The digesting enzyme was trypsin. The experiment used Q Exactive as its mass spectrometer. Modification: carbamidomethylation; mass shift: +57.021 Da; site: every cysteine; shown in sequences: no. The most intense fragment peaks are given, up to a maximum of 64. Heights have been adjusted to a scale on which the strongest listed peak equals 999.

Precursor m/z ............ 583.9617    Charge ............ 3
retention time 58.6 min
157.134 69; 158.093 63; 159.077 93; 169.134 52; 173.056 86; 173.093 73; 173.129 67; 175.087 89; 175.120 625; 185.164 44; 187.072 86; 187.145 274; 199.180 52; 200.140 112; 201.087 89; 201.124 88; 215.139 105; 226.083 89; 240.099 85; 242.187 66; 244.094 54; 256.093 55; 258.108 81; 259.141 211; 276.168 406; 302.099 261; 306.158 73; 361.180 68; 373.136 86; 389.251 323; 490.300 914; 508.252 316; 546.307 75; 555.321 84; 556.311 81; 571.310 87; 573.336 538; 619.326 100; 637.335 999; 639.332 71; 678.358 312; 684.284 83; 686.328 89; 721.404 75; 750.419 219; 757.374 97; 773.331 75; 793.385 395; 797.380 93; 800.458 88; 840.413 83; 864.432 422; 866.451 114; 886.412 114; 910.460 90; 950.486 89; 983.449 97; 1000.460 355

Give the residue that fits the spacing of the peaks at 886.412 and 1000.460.
A difference of 114.048 is observed; it matches asparagine (N), residue mass 114.043.

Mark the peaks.
mz,ion
175.120,y1+
276.168,y2+
389.251,y3+
490.300,y4+
637.335,y5+
750.419,y6+
242.187,b2+
571.310,b5+
757.374,b7+
886.412,b8+
1000.460,b9+
158.093,y1-NH3+
259.141,y2-NH3+
573.336,y5-CH4SO+
619.326,y5-H2O+
159.077,internal-DA-CO
173.093,internal-AE-CO
187.072,internal-DA
187.145,internal-TI-CO
201.087,internal-AE
215.139,internal-TI
226.083,internal-EN-H2O
244.094,internal-EN

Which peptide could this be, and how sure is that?
IKDDVDAENIM[Oxidation]TITR (confidence 0.99)